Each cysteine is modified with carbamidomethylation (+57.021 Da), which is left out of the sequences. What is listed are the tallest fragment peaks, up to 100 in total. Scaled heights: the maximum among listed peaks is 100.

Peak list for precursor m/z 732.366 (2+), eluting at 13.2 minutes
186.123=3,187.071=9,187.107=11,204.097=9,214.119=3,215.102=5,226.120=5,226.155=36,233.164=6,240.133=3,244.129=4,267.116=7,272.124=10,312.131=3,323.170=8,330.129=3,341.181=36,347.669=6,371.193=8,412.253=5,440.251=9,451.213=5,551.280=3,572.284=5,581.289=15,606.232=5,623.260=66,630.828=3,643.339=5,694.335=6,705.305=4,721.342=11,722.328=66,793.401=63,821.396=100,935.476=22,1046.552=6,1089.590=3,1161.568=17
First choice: MYRGDVVPKDVNA
Estimated confidence: 0.99
Modified residues: none
Bonds covered: 7 of 12
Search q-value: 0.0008
Order taken from the database: M1-R3, G4-D5, P8-K9, N12-A13
Labelled peaks:
186.12 int(VN-CO)
187.07 y2-NH3
187.11 int(DV-CO)
204.10 y2
214.12 int(VN)
215.10 int(DV)
226.16 int(PK)
244.13 int(KD)
267.12 a2
272.12 int(GDV)
341.18 int(PKD)
371.19 int(GDVV)
440.25 int(VPKD)
451.21 b3
572.28 b10-H2O²⁺
581.29 b10²⁺
606.23 b5-NH3
623.26 b5
630.83 b11²⁺
643.34 y6
694.34 a6
705.31 b6-NH3
722.33 b6
793.40 a7
821.40 b7
1046.55 b9
1161.57 b10

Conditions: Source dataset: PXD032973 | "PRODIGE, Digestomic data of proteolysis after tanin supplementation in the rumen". The sample originates from Medicago x varia. Peptides from in vitro digestion extracted as in published meat-digestion protocol; identification by high-resolution LC-MS/MS (LTQ Orbitrap Velos, Q Exactive HF), label-free quantitation of peptidomic and proteomic data. The analysis was done without digesting the sample with a protease.